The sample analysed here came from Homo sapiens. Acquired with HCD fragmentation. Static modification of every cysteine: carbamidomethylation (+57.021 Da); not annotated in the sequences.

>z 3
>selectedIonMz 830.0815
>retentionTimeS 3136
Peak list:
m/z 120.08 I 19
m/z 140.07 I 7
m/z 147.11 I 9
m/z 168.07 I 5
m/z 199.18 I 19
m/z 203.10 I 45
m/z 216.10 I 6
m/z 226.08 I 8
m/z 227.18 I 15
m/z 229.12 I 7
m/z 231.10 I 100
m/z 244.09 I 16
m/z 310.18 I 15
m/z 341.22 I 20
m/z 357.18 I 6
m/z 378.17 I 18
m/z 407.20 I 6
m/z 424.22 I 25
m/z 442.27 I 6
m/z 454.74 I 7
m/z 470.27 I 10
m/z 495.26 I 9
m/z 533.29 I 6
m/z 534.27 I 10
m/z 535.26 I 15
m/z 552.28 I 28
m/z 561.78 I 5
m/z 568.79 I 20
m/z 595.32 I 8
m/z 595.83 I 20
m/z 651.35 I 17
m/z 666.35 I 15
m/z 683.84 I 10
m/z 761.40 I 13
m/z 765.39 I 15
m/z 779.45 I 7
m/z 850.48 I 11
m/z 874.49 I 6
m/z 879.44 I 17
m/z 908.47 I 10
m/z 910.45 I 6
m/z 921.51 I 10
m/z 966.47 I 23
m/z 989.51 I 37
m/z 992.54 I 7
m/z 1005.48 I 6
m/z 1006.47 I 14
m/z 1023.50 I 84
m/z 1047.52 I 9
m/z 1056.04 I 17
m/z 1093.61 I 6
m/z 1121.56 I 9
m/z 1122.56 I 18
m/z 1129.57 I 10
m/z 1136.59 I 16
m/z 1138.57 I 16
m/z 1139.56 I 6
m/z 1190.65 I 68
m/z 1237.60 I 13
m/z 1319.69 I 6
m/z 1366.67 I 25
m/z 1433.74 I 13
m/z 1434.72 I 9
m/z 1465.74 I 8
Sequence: TEFPLNHALDLDVGSNNVQNYK - 99%
Modifications: none | Molecular formula: C109H166N30O37 | Explained intensity: 59% | From protein: Protocadherin beta-16 (PCDHB16, Q9NRJ7) | Protein positions: 150-171 | Organism: Homo sapiens | Precursor neutral mass: 2487.223 Da | Residues the ladder does not order: T1-E2, P4-A8, L9-D10
Fragment annotation:
120.08,imm F
147.11,y1
203.10,a2
229.12,internal LD
231.10,b2
310.18,y2
378.17,b3
407.20,y3-NH3
424.22,y3
533.29,internal PLNHA
534.27,y4-H2O
535.26,y4-NH3
552.28,y4
561.78,y10^2
651.35,y5
683.84,b12^2
765.39,y6
879.44,y7
910.45,b8
966.47,y8
1005.48,y9-H2O
1006.47,y9-NH3
1023.50,y9
1047.52,y19-NH3^2
1056.04,y19^2
1122.56,y10
1129.57,y20^2
1138.57,b10
1237.60,y11
1366.67,b12
1465.74,b13